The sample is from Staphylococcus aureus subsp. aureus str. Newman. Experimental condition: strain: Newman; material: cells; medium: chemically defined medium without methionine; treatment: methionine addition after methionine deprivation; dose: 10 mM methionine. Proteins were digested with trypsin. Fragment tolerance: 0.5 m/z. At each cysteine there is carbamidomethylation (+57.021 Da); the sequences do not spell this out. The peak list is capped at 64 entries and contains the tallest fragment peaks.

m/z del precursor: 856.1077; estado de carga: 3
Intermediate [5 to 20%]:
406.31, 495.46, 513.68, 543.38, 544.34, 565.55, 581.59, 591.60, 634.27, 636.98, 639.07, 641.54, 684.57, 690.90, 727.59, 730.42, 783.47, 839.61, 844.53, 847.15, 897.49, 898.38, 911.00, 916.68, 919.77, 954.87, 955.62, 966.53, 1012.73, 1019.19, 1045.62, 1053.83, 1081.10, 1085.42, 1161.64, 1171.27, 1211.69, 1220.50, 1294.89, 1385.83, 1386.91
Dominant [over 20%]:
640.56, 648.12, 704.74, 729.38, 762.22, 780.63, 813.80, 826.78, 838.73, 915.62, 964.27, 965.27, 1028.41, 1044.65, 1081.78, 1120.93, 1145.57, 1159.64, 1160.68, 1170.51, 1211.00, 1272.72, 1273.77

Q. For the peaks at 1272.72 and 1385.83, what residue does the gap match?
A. The difference is 113.11, which corresponds to leucine or isoleucine (L/I), residue mass 113.08.

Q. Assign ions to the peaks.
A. y3 = 406.31, b5-17 = 495.46, y4 = 543.38, b12(2+) = 591.60, y10(2+) = 636.98, b13-18(2+) = 639.07, b6 = 640.56, b6 M+1 = 641.54, b13(2+) = 648.12, y11-18(2+) = 684.57, b14(2+) = 704.74, y6 = 729.38, y6 M+1 = 730.42, b15(2+) = 762.22, a8 or y21(3+) = 780.63, y22(3+) = 813.80, b16(2+) = 826.78, y7-18 = 897.49, y7 or y16(2+) = 915.62, b17(2+) = 919.77, y17(2+) = 964.27, b19(2+) = 1012.73, y18(2+) = 1028.41, y8 = 1044.65, y8 M+1 = 1045.62, b11 = 1053.83, b20(2+) = 1081.10, y19(2+) = 1085.42, y20(2+) = 1120.93, y9 = 1159.64, y9 M+1 = 1160.68, y21(2+) = 1170.51, b22(2+) = 1211.00, y10 = 1272.72, y10 M+1 = 1273.77, b13 = 1294.89, y11 = 1385.83, y11 M+1 = 1386.91

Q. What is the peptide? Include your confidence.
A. KVVANKPASGTQIIDEWGEHQMK
Est. probability: 0.99

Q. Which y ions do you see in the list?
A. y3, y4, y6, y8, y9, y10, y11, y17, y18, y19, y20, y21 and y22.

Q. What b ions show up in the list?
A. b6, b11, b12, b13, b14, b15, b16, b17, b19, b20 and b22.

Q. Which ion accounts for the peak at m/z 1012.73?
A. The peak at m/z 1012.73 is assigned to b19(2+), which represents the first 19 residues (KVVANKPASGTQIIDEWGE), charge 2+.